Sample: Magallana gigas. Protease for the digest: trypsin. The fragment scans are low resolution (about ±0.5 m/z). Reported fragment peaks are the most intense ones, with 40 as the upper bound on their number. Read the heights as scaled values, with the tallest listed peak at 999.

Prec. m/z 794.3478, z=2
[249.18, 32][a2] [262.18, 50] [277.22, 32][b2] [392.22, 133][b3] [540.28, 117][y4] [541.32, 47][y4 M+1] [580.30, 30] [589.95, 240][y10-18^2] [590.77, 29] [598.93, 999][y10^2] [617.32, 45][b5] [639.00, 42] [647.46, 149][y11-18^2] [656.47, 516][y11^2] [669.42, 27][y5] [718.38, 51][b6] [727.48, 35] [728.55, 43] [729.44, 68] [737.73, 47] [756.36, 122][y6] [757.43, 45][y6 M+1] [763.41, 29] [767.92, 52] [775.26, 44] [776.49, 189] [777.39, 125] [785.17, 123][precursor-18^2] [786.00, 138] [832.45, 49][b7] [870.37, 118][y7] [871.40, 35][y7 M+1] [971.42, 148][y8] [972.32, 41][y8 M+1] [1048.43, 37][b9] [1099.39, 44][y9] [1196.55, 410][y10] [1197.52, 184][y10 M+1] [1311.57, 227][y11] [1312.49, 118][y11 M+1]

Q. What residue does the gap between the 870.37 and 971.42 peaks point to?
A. Observed difference: 101.05. Matching residue: threonine (T). Residue mass: 101.05.

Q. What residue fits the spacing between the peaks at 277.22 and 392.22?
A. Spacing 115.00 -> aspartate (D), residue mass 115.03.

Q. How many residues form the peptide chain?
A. 13 residues.

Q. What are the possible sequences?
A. IYDPQTNSESYDR (secure, 99%)

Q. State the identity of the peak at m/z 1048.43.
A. Ion: b9. m/z: 1048.43. Corresponds to the first 9 residues (IYDPQTNSE), charge 1+.

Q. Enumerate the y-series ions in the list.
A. y4, y5, y6, y7, y8, y9, y10 and y11.

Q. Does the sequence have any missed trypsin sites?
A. No missed cleavages.

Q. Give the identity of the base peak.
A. That's y10^2 at m/z 598.93, in other words the last 10 residues (PQTNSESYDR), charge 2+.